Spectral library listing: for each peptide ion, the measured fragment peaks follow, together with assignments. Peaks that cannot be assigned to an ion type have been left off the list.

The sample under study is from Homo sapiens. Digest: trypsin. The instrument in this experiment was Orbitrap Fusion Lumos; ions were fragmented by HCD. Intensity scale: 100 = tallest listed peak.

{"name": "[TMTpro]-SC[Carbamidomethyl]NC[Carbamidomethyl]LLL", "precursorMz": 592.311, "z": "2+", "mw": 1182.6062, "MZ": [227.175,245.186,305.214,392.246,552.277,638.325,666.320,798.355,826.350,911.439,939.434,1052.519], "rel_int": [3.2,25.0,4.9,24.3,27.4,3.2,41.3,27.6,100.0,19.6,46.2,3.4], "label": ["y2-H2O+","y2+","intact tag","b1+","b2+","a3+","b3+","a4+","b4+","a5+","b5+","b6+"]}
Confidence: near certain

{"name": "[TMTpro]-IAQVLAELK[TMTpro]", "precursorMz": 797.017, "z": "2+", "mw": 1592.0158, "MZ": [305.215,390.304,418.299,451.321,489.337,564.405,589.400,617.395,675.437,688.469,693.448,716.464,764.485,788.011,788.505,829.548,877.569,900.586,976.638,1029.628,1087.670,1104.696,1142.712,1175.733], "rel_int": [30.4,37.4,100.0,64.2,48.4,54.1,10.6,83.8,6.7,13.8,45.4,89.9,68.5,9.9,12.2,74.1,73.3,53.6,37.1,79.1,7.2,25.0,36.9,68.6], "label": ["intact tag","a1+","b1+","y1+","b2+","y2+","a3+","b3+","y3-H2O+","a4+","y3+","b4+","y4+","precursor-H2O++","precursor-NH3++","b5+","y5+","b6+","y6+","b7+","y7-NH3+","y7+","b8+","y8+"]}
Confidence: near certain